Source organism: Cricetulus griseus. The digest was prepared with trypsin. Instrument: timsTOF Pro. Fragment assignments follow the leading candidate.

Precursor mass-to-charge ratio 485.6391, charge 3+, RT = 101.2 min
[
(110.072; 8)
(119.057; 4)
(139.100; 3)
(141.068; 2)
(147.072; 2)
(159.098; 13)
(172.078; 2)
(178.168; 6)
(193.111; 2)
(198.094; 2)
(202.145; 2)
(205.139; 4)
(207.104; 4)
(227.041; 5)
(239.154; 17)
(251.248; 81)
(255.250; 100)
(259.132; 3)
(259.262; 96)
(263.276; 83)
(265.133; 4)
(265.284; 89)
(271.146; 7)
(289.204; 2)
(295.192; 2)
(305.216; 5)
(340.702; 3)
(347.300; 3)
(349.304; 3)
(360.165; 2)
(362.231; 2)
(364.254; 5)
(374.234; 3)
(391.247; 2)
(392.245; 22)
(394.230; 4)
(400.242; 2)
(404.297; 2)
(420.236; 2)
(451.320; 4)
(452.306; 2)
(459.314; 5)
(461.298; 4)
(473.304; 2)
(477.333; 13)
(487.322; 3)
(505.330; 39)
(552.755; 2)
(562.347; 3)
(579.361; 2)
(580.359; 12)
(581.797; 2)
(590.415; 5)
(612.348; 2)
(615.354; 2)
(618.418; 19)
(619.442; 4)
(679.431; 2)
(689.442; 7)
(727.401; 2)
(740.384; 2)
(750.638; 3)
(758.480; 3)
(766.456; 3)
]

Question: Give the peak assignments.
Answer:
451.320,y1
580.359,y2
679.431,y3
766.456,y4
392.245,b1
505.330,b2
618.418,b3
689.442,b4
562.347,y2-H2O
487.322,b2-H2O
758.480,b5-H2O
364.254,a1
477.333,a2
590.415,a3
305.216,cleaved tag

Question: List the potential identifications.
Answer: [TMTpro]-SLIASVEK[TMTpro]
Estimated confidence: near certain, 99%

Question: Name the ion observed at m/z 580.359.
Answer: m/z 580.359 is due to y2, that is, the last 2 residues (EK), charge 1+.

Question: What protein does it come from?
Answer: Cullin-4B (A0A8C2LCL8), residues 496 to 503; number of other genes with the same peptide: 2.

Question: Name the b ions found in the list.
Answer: b1, b2, b3 and b4.

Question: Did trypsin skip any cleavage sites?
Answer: None.